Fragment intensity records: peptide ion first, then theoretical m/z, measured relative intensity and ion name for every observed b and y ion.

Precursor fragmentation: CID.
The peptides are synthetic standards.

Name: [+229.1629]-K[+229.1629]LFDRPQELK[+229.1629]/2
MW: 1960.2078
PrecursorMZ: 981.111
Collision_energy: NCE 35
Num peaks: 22
376.276 7 y1
489.360 8 y2
500.311 8 y6^2
559.858 3 b5^2
587.428 12 b1
618.402 3 y3
672.414 4 b7^2
700.512 5 b2
736.935 14 b8^2
746.461 3 y4
793.477 7 b9^2
843.514 20 y5
847.581 5 b3
962.608 100 b4
999.615 82 y6
1114.642 4 y7
1118.709 8 b5
1261.710 5 y8
1343.820 2 b7
1374.794 8 y9
1472.863 9 b8
1585.947 6 b9

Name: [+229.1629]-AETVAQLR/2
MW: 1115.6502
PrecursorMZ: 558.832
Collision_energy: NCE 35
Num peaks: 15
175.119 29 y1
288.203 6 y2
301.207 21 b1
344.211 2 y6^2
416.262 5 y3
430.250 45 b2
487.299 20 y4
531.298 40 b3
586.367 20 y5
630.366 85 b4
687.415 63 y6
701.403 68 b5
816.457 42 y7
829.462 100 b6
942.546 49 b7

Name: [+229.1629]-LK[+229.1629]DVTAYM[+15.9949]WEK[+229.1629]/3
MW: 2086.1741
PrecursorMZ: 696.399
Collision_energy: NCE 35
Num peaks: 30
343.254 3 b1
346.202 2 y3^2
350.760 4 b2^2
376.276 34 y1
408.273 100 b3^2
419.720 2 y4^2
457.807 14 b4^2
501.252 2 y5^2
505.318 30 y2
508.331 29 b5^2
536.770 1 y6^2
543.850 43 b6^2
587.294 2 y7^2
625.381 82 b7^2
636.828 2 y8^2
691.398 6 y3
698.899 6 b8^2
791.939 16 b9^2
815.539 4 b3
838.433 12 y4
856.460 19 b10^2
872.971 4 y10^2
914.608 4 b4
1001.496 7 y5
1015.655 5 b5
1072.533 4 y6
1086.692 8 b6
1173.581 3 y7
1249.756 5 b7
1272.650 9 y8

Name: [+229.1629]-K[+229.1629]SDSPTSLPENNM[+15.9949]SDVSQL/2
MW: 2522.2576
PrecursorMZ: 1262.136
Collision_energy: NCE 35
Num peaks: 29
587.428 14 b1
674.460 2 b2
750.919 5 b10^2
789.487 100 b3
807.941 2 b11^2
864.962 11 b12^2
876.519 14 b4
909.398 5 y8
938.480 5 b13^2
973.572 5 b5
981.996 2 b14^2
1023.441 5 y9
1039.509 52 b15^2
1074.620 25 b6
1089.043 34 b16^2
1132.559 16 b17^2
1152.484 2 y10
1161.652 30 b7
1196.589 25 b18^2
1249.536 16 y11
1274.736 66 b8
1362.621 7 y12
1371.788 5 b9
1449.653 2 y13
1500.831 9 b10
1614.874 9 b11
1647.753 5 y15
1728.917 5 b12
1734.785 18 y16

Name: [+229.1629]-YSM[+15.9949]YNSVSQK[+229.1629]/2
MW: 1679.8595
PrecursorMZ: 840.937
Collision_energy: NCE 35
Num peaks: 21
376.276 39 y1
393.234 25 b1
480.266 25 b2
504.334 24 y2
527.790 4 y7^2
591.366 75 y3
601.308 7 y8^2
627.301 24 b3
644.824 10 y9^2
690.435 14 y4
777.467 100 y5
790.364 23 b4
891.510 36 y6
904.407 13 b5
991.439 11 b6
1054.573 18 y7
1090.508 29 b7
1177.540 14 b8
1201.608 7 y8
1288.641 28 y9
1305.598 16 b9

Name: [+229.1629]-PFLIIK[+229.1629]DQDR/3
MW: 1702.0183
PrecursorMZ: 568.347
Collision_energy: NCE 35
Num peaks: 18
175.119 9 y1
418.204 33 y3
445.748 2 y5^2
474.291 6 b2
502.290 4 y6^2
533.231 3 y4
558.832 6 y7^2
585.904 9 b6^2
587.375 11 b3
615.374 4 y8^2
643.418 100 b7^2
688.909 3 y9^2
700.460 9 b4
707.447 7 b8^2
764.961 91 b9^2
813.544 3 b5
890.489 1 y5
1003.573 1 y6

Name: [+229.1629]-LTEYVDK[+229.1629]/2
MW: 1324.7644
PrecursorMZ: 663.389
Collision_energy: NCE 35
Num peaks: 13
343.254 19 b1
376.276 82 y1
377.221 4 y4^2
444.302 10 b2
491.303 17 y2
573.345 34 b3
590.371 17 y3
736.408 22 b4
753.434 37 y4
835.476 16 b5
882.477 15 y5
950.503 100 b6
983.525 49 y6

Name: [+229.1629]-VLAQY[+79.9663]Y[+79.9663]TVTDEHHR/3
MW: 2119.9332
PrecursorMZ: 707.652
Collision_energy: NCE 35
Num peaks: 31
225.122 1 y3^2
289.643 8 y4^2
312.178 11 y2
329.239 10 b1
347.157 3 y5^2
397.681 9 y6^2
442.323 20 b2
447.215 10 y7^2
449.237 8 y3
497.739 10 y8^2
513.360 8 b3
578.279 15 y4
619.253 7 y9^2
641.418 100 b4
693.306 52 y5
740.768 4 y10^2
794.354 24 y6
804.798 8 y11^2
840.316 9 y12^2
884.448 21 b5
893.422 6 y7
896.858 9 y13^2
905.389 15 b12^2
973.918 28 b13^2
994.470 6 y8
1127.478 7 b6
1228.525 3 b7
1237.500 1 y9
1327.594 1 b8
1543.668 4 b10
1672.711 2 b11

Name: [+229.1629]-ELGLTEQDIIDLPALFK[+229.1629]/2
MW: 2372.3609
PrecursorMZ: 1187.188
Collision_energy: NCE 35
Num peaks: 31
359.213 8 b1
376.276 11 y1
472.297 7 b2
523.344 17 y2
529.318 10 b3
636.428 8 y3
642.402 18 b4
707.465 5 y4
743.450 11 b5
804.518 75 y5
872.493 23 b6
917.602 100 y6
1000.551 14 b7
1032.629 39 y7
1115.578 53 b8
1145.713 25 y8
1228.662 31 b9
1258.797 34 y9
1341.746 26 b10
1373.824 12 y10
1456.773 88 b11
1501.883 7 y11
1569.857 30 b12
1630.925 5 y12
1666.910 3 b13
1731.973 9 y13
1737.947 2 b14
1845.057 1 y14
1851.031 4 b15
1902.078 4 y15
1998.100 3 b16

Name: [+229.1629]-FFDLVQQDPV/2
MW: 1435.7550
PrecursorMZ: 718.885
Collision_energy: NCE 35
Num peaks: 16
215.139 21 y2
330.166 15 y3
377.239 3 b1
458.225 13 y4
524.307 5 b2
586.283 49 y5
639.334 8 b3
685.352 13 y6
752.418 14 b4
798.436 3 y7
851.486 70 b5
913.463 2 y8
979.545 31 b6
1060.531 2 y9
1107.604 32 b7
1222.631 100 b8

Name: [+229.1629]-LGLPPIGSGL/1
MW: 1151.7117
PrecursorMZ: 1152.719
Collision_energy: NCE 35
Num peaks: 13
343.254 5 b1
400.276 12 b2
513.360 45 b3
543.314 7 y6
610.413 5 b4
640.366 100 y7
707.465 2 b5
753.451 2 y8
810.472 9 y9
820.549 19 b6
877.571 10 b7
964.603 18 b8
1021.624 23 b9

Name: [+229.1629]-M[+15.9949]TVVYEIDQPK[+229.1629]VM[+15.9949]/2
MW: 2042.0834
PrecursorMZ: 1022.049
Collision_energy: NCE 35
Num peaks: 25
377.206 3 b1
478.253 5 b2
577.322 11 b3
602.826 1 y8^2
622.380 3 y3
676.390 23 b4
684.358 1 y9^2
719.432 32 y4
783.426 27 y11^2
833.950 2 y12^2
839.453 16 b5
847.491 47 y5
889.992 37 b11^2
939.526 100 b12^2
962.518 19 y6
968.496 30 b6
1075.602 14 y7
1081.580 16 b7
1196.607 75 b8
1204.645 12 y8
1324.666 25 b9
1367.708 24 y9
1466.776 14 y10
1565.845 4 y11
1666.892 5 y12